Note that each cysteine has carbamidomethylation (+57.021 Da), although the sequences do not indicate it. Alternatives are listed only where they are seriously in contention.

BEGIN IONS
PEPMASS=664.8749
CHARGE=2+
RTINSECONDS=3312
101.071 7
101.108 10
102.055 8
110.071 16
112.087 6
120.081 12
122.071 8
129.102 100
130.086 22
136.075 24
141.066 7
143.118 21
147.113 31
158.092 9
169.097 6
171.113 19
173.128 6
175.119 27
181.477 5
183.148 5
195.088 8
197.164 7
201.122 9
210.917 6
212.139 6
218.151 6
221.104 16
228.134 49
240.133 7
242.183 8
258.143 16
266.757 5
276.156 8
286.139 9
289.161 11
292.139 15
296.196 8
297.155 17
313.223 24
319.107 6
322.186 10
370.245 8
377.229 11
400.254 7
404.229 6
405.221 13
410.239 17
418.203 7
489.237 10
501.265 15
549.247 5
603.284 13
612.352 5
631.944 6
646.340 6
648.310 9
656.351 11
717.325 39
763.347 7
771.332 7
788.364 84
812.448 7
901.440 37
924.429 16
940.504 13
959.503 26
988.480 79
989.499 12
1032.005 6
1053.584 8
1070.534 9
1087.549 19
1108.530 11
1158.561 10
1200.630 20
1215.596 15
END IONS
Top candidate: KLQAELEQLEK (99%)
Mods: none | Calculated monoisotopic mass: 1327.7347 Da | Error: +0.4 ppm | Bonds covered: 8 of 10 | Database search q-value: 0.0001 | Protein: Uncharacterized protein (AXG93_4009s1260, A0A176W413) | Location: 429-439 | Protein's organism: Marchantia polymorpha | Precursor neutral mass: 1327.735 Da
Peak annotations: 101.07: immonium Q, 101.11: a1, 102.06: immonium E, 129.10: y1-H2O, 130.09: y1-NH3, 147.11: y1, 242.18: b2, 258.14: y2-H2O, 276.16: y2, 370.25: b3, 646.34: y5, 656.35: precursor-NH3^2, 812.45: b7, 940.50: b8, 959.50: y8, 1053.58: b9, 1070.53: y9-NH3, 1087.55: y9, 1200.63: y10
Looks chimeric with: IGGLSLANNAEGGR, charge 2, m/z 664.85; its peaks: 171.11: b2, 175.12: y1, 228.13: b3, 289.16: y3, 418.20: y4, 489.24: y5, 603.28: y6, 717.33: y7, 788.36: y8, 901.44: y9, 988.48: y10, 1215.60: y13

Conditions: The sample analysed here came from Marchantia polymorpha. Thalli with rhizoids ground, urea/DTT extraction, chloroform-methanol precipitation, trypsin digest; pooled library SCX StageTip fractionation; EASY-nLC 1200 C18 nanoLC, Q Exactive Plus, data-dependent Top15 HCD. Experimental condition: run type: fraction series; material: thallus with rhizoids; pooled conditions: Tak-1, Tak-2, Mpfer-1, Mpmri-1; extract: strong cation exchange fractionation; fraction: SCX fraction 8. Digestion enzyme: trypsin. For these measurements the instrument was Q Exactive Plus and fragmentation was done by HCD.